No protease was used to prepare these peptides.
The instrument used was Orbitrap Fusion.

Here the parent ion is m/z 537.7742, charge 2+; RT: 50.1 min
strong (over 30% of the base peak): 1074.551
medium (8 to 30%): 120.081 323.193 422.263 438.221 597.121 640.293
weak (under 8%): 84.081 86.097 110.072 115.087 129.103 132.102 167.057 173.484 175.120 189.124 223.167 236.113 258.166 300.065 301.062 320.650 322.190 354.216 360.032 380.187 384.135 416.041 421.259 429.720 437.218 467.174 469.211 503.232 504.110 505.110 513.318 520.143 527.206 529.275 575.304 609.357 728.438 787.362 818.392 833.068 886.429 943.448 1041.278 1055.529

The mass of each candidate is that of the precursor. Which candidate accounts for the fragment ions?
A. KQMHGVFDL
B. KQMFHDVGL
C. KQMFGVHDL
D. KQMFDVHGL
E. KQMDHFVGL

E.

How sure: 0.99
Annotated peaks: {"y1": 132.102, "y2": 189.124, "y7": 818.392, "b4": 503.232, "b5": 640.293, "b5++": 320.650, "b6": 787.362, "b7": 886.429, "b8": 943.448, "precursor": 1074.551, "K-NH3 immonium": 84.081, "L/I immonium": 86.097, "H immonium": 110.072, "F immonium": 120.081}